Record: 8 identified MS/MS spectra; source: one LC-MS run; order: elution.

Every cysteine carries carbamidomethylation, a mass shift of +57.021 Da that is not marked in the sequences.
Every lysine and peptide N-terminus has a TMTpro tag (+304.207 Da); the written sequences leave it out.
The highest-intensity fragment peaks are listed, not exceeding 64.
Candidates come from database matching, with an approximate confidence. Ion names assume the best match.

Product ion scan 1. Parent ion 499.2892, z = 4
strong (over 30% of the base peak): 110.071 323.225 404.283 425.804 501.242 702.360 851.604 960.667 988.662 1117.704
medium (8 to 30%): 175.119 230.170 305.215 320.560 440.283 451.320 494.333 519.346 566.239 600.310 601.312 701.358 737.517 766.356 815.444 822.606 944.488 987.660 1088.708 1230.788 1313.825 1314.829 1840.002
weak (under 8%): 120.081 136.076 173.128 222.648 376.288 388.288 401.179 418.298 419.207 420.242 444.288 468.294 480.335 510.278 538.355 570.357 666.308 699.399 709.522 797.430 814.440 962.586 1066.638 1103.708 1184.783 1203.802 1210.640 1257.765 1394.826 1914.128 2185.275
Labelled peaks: 175.12 (y(1)), 737.52 (b(1)), 425.80 (b(2)²⁺), 987.66 (b(3)), 494.33 (b(3)²⁺), 401.18 (y(3)-NH3), 501.24 (y(4)-CH4SO), 600.31 (y(5)-CH4SO), 701.36 (y(6)-CH4SO), 814.44 (y(7)-CH4SO), 709.52 (a(1)), 822.61 (a(2)), 110.07 (Imm-H), 305.22 (cleaved tag)
Shortlist:
1) KLHELTVM[Oxidation]QDR, probability 99%

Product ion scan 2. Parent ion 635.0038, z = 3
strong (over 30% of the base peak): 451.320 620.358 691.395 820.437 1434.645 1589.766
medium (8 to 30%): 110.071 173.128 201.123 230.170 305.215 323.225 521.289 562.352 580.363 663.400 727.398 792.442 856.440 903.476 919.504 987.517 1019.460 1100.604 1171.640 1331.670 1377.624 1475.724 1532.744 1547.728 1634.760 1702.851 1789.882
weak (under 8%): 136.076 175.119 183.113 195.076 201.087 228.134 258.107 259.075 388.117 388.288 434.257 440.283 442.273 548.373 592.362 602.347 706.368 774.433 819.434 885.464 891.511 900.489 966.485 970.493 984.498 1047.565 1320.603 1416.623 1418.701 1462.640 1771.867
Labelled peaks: 451.32 (y(1)), 580.36 (y(2)), 727.40 (y(3)), 856.44 (y(4)), 984.50 (y(5)), 434.26 (b(1)), 521.29 (b(2)), 620.36 (b(3)), 691.40 (b(4)), 820.44 (b(5)), 919.50 (b(6)), 1047.57 (b(7)), 562.35 (y(2)-H2O), 966.49 (y(5)-H2O), 602.35 (b(3)-H2O), 592.36 (a(3)), 663.40 (a(4)), 792.44 (a(5)), 891.51 (a(6)), 305.22 (cleaved tag)
Shortlist:
1) ESVAEVQEM[Oxidation]EK, probability 99%

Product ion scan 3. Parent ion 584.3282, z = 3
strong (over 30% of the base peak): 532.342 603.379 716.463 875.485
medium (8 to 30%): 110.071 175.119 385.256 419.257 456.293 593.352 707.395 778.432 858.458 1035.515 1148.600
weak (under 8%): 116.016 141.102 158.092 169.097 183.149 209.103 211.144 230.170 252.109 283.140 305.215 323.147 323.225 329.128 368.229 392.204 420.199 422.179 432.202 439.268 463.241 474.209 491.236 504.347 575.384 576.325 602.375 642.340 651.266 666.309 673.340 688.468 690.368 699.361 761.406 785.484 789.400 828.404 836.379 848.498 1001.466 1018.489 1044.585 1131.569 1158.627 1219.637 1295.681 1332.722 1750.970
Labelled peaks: 175.12 (y(1)), 385.26 (y(3)), 456.29 (y(4)), 593.35 (y(5)), 707.40 (y(6)), 778.43 (y(7)), 875.49 (y(8)), 1035.52 (y(9)), 1148.60 (y(10)), 1219.64 (y(11)), 1332.72 (y(12)), 419.26 (b(1)), 532.34 (b(2)), 603.38 (b(3)), 716.46 (b(4)), 1044.59 (b(7)), 1158.63 (b(8)), 1295.68 (b(9)), 158.09 (y(1)-NH3), 368.23 (y(3)-NH3), 439.27 (y(4)-NH3), 576.33 (y(5)-NH3), 690.37 (y(6)-NH3), 761.41 (y(7)-NH3), 858.46 (y(8)-NH3), 1018.49 (y(9)-NH3), 1131.57 (y(10)-NH3), 504.35 (a(2)), 575.38 (a(3)), 688.47 (a(4)), 1750.97 (p), 141.10 (int(PA-CO)), 169.10 (int(PA)), 183.15 (int(PL-CO)), 209.10 (int(HA)), 211.14 (int(PL)), 252.11 (int(NH)), 283.14 (int(PAN)), 323.15 (int(ANH)), 329.13 (int(CPA)), 420.20 (int(PANH)), 491.24 (int(PANHA)), 110.07 (Imm-H), 305.22 (cleaved tag)
Shortlist:
1) NLALCPANHAPLR, probability 99%

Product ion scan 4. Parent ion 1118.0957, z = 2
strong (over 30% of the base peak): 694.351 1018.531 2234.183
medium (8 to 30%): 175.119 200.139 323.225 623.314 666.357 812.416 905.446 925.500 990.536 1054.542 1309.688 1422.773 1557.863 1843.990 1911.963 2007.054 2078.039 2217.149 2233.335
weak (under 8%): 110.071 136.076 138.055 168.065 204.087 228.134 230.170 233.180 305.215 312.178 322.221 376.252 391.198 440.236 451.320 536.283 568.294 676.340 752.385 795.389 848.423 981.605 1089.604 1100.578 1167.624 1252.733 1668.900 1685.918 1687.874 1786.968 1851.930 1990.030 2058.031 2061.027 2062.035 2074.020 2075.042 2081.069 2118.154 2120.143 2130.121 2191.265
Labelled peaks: 175.12 (y(1)), 312.18 (y(2)), 440.24 (y(4)), 568.29 (y(5)), 812.42 (y(7)), 925.50 (y(8)), 1054.54 (y(9)), 1167.62 (y(10)), 795.39 (y(7)-NH3), 110.07 (Imm-H), 136.08 (Imm-Y), 305.22 (cleaved tag)
Shortlist:
1) NLYGTQSLELPFQGAHR, probability 90%

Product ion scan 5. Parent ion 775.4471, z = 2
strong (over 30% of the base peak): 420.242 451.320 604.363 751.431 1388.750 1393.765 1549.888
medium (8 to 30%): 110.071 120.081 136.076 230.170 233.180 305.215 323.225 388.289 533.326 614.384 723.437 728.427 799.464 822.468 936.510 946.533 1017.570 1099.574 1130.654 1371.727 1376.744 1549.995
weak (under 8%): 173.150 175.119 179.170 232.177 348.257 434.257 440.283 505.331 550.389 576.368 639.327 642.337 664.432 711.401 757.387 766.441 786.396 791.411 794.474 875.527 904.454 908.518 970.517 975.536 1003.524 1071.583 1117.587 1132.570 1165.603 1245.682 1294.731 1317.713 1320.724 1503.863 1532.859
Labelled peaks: 451.32 (y(1)), 614.38 (y(2)), 728.43 (y(3)), 799.46 (y(4)), 946.53 (y(5)), 1017.57 (y(6)), 1130.65 (y(7)), 420.24 (b(1)), 533.33 (b(2)), 604.36 (b(3)), 751.43 (b(4)), 822.47 (b(5)), 936.51 (b(6)), 1099.57 (b(7)), 711.40 (y(3)-NH3), 505.33 (a(2)), 576.37 (a(3)), 723.44 (a(4)), 794.47 (a(5)), 908.52 (a(6)), 1071.58 (a(7)), 766.44 (p-H2O²⁺), 1549.89 (p), 120.08 (Imm-F), 136.08 (Imm-Y), 305.22 (cleaved tag)
Shortlist:
1) DLAFANYK, probability 99%

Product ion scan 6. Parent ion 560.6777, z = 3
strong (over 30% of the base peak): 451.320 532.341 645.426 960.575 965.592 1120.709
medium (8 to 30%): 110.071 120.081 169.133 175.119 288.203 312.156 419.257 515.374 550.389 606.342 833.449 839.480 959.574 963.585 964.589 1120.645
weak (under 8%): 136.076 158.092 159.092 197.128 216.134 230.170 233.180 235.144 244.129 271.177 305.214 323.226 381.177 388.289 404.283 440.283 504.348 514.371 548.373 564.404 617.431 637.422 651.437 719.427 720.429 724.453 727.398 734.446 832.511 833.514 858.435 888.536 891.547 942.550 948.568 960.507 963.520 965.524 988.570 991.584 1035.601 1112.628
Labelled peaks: 451.32 (y(1)), 550.39 (y(2)), 637.42 (y(3)), 724.45 (y(4)), 839.48 (y(5)), 1035.60 (y(7)), 419.26 (b(1)), 532.34 (b(2)), 645.43 (b(3)), 1112.63 (b(8)-H2O), 504.35 (a(2)), 617.43 (a(3)), 312.16 (int(PVD)), 305.21 (cleaved tag)
Shortlist:
1) NILPVDSSVK, probability 99%

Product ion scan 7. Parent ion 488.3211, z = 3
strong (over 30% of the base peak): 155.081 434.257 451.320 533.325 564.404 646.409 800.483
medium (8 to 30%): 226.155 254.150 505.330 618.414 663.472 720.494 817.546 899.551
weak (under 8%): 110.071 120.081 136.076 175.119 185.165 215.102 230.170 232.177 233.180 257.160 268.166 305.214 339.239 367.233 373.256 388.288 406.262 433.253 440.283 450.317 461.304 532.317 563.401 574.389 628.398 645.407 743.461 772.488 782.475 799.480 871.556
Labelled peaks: 451.32 (y(1)), 564.40 (y(2)), 663.47 (y(3)), 720.49 (y(4)), 817.55 (y(5)), 434.26 (b(1)), 533.33 (b(2)), 646.41 (b(3)), 743.46 (b(4)), 800.48 (b(5)), 899.55 (b(6)), 628.40 (b(3)-H2O), 782.48 (b(5)-H2O), 406.26 (a(1)), 505.33 (a(2)), 618.41 (a(3)), 772.49 (a(5)), 871.56 (a(6)), 155.08 (int(PG)), 254.15 (int(PGV)), 268.17 (int(LPG)), 367.23 (int(VLPG)), 305.21 (cleaved tag)
Shortlist:
1) EVLPGVIK, probability 99%

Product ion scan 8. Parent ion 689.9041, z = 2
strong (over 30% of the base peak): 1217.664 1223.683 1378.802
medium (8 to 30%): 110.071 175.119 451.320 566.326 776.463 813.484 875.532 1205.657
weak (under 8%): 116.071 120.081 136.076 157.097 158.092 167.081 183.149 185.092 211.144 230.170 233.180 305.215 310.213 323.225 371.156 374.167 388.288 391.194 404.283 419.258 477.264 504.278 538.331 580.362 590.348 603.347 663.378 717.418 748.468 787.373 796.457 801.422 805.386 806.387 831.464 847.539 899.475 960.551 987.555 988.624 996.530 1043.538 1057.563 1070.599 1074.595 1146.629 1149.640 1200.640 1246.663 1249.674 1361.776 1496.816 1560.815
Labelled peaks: 175.12 (y(1)), 391.19 (y(3)), 504.28 (y(4)), 603.35 (y(5)), 813.48 (y(7)), 960.55 (y(8)), 419.26 (b(1)), 566.33 (b(2)), 663.38 (b(3)), 776.46 (b(4)), 875.53 (b(5)), 988.62 (b(6)), 158.09 (y(1)-NH3), 374.17 (y(3)-NH3), 796.46 (y(7)-NH3), 538.33 (a(2)), 748.47 (a(4)), 847.54 (a(5)), 1378.80 (p), 120.08 (Imm-F), 305.22 (cleaved tag)
Shortlist:
1) NFPLVISER, probability 99%

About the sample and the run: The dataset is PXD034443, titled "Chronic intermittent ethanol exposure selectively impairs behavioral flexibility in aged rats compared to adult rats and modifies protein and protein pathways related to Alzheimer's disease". In terms of species, the sample is from Rattus norvegicus. Recorded for this sample: material: hippocampus; time: young adult (8 weeks old at start); tmt mix: ethanol gavage and water gavage rats; fraction: 9. Enzyme: trypsin. Mass spectrometer used: Q Exactive HF.